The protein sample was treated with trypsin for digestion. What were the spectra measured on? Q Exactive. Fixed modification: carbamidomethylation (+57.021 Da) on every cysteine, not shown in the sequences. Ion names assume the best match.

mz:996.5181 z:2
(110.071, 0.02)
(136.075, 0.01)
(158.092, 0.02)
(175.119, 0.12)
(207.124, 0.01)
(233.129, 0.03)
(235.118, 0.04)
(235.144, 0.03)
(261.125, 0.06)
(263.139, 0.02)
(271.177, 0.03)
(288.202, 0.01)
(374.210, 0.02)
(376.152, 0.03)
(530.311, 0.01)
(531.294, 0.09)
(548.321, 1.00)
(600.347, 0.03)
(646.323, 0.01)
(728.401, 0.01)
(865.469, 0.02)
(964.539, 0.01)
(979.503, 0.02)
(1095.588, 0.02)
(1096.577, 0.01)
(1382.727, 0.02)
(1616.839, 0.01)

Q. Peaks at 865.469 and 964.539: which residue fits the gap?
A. The spacing comes out at 99.070. That corresponds to valine (V), residue mass 99.068.

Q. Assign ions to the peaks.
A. 175.12 is y1 +R | 600.35 is y6 | 728.40 is y7 +Q | 865.47 is y8 +H | 964.54 is y9 +V | 1095.59 is y10 +M | 1382.73 is y13 +STV | 1616.84 is y15 +PH | 263.14 is b2 +YV | 158.09 is y1-NH3 | 235.14 is a2 | 110.07 is immonium H | 136.08 is immonium Y

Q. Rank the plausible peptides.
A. YVLPHSTVMVHQPLGGTR
Confidence: probable